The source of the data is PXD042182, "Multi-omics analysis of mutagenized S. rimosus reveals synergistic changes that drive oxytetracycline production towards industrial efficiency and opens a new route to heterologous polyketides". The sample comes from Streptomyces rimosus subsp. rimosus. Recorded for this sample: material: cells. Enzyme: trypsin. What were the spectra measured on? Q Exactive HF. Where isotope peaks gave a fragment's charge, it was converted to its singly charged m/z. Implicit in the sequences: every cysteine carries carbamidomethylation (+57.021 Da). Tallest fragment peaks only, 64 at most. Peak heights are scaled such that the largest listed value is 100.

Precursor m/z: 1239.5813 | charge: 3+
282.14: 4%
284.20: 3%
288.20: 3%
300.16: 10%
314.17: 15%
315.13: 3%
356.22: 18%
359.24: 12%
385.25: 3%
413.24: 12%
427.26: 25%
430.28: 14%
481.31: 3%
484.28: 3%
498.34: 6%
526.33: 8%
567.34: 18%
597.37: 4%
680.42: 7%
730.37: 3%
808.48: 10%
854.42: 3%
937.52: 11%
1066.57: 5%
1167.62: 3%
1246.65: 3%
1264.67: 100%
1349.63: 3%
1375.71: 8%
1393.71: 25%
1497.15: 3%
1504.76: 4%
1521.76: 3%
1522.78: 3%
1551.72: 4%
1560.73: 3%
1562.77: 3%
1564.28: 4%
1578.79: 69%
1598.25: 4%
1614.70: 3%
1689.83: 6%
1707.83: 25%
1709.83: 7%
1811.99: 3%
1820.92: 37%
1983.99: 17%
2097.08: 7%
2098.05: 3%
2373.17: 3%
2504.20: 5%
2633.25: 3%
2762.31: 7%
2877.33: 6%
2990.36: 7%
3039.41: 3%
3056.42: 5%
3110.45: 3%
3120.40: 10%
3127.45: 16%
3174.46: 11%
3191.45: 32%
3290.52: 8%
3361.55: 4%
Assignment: LLEAVAENDEEMM[Oxidation]ELYLEGQEPTEEQLHAAIR
Assignment confidence: 65%
Close rivals: LLEAVAENDEEM[Oxidation]MELYLEGQEPTEEQLHAAIR [30%]
Positional isomers that this scan does not fully resolve.
Source protein: Elongation factor G (fusA1, A0ABY3Z3I9); Location: 221-252; Protein's organism: Streptomyces rimosus; Precursor neutral mass: 3715.722 Da
Ions assigned for the first candidate: {"282.14": "int EAV-H2O", "288.20": "y2", "300.16": "int EAV", "314.17": "int LEA", "315.13": "int AEN", "356.22": "b3", "359.24": "y3", "413.24": "int LEAV", "427.26": "b4", "430.28": "y4", "526.33": "b5", "567.34": "y5", "597.37": "b6", "680.42": "y6", "808.48": "y7", "854.42": "y15²⁺", "937.52": "y8", "1066.57": "y9", "1167.62": "y10", "1246.65": "y11-H2O", "1264.67": "y11", "1375.71": "y12-H2O", "1393.71": "y12", "1504.76": "y13-NH3", "1521.76": "y13", "1522.78": "y13 isotope", "1578.79": "y14", "1689.83": "y15-H2O", "1707.83": "y15", "1820.92": "y16", "1983.99": "y17", "2097.08": "y18", "2373.17": "y20", "2504.20": "y21", "2633.25": "y22", "2762.31": "y23", "2877.33": "y24", "3120.40": "y26", "3127.45": "y27-CH4SO", "3191.45": "y27", "3290.52": "y28", "3361.55": "y29"}